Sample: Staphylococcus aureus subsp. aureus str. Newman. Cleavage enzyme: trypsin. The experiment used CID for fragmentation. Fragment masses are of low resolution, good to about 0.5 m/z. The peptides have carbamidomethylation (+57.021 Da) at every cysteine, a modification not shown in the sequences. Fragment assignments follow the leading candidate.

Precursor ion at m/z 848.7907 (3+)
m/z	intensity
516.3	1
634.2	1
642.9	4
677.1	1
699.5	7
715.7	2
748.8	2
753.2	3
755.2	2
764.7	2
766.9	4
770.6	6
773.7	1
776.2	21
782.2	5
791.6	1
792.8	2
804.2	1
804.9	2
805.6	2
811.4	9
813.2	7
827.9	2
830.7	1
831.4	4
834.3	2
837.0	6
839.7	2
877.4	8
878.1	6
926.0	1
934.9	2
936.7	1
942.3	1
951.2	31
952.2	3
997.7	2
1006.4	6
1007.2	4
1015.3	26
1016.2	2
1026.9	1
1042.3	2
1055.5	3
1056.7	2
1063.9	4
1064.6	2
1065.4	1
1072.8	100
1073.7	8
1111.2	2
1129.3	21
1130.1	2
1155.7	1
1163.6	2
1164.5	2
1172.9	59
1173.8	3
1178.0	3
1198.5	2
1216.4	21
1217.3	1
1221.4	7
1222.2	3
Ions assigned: y17 2+ 1072.8, y19 2+ 1172.9, y15 2+ 951.2, y16 2+ 1015.3, y6 or y19-H2O 3+ 776.2, y18 2+ 1129.3, y20 2+ 1216.4, y20 3+ 811.4, y14 2+ 877.4, y13 2+ 813.2, y11 2+ 699.5, y10 2+ 642.9
Candidate sequences:
- LSSIDQFEQVIEENK[Label:13C(6)15N(2)]YVFVLK[Label:13C(6)15N(2)] | firm, 99%
Modified residues: a heavy SILAC label on K15 and a heavy SILAC label on K21 | Chemical formula: C105[13C]12H182N22[15N]4O36 | Calculated monoisotopic mass: 2543.3494 Da | Precursor mass error: +0.3 ppm | Bond coverage: 10 of 20 | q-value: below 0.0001 | Source protein: Uncharacterized protein (NWMN_0710, A0A0H3K7K9) | Protein positions: 5-25 | Taxon: Staphylococcus aureus | Measured neutral mass: 2543.350 Da